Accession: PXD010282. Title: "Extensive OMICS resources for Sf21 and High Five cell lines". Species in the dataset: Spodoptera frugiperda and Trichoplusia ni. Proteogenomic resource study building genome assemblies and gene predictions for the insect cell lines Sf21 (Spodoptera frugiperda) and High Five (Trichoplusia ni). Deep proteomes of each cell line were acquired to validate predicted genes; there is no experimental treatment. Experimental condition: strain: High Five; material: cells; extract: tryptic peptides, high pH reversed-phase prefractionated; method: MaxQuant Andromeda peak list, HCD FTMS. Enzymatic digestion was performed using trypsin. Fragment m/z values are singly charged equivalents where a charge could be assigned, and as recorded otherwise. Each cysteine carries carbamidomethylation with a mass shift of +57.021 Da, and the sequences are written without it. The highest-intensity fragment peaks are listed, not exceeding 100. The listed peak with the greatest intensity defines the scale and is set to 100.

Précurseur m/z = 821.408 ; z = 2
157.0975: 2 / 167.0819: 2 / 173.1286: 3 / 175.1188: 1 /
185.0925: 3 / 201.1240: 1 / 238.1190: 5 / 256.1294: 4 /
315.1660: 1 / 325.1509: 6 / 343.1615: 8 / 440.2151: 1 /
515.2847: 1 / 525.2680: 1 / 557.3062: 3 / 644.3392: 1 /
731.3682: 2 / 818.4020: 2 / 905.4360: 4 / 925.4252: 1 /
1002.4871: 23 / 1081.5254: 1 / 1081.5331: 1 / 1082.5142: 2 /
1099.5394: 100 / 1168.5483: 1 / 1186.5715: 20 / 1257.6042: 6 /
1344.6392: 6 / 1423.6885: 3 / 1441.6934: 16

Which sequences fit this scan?
SLPSASPPSSSSPGVER [0.99]

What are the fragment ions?
y11 (1099.54), y10 (1002.49), y12 (1186.57), y15 (1441.69), int(PSAS) (343.16), y13 (1257.60), y14 (1344.64), int(PSA-H2O) (238.12), y9 (905.44), int(PSA) (256.13), y15-H2O (1423.69), int(PS) (185.09), y5 (557.31), a2 (173.13), y8 (818.40), y7 (731.37), y11-NH3 (1082.51), int(PS-H2O) (167.08), int(GV) (157.10), y6 (644.34), int(PSASP) (440.22), b6-H2O (525.27), b2 (201.12), y1 (175.12), y11-H2O (1081.53)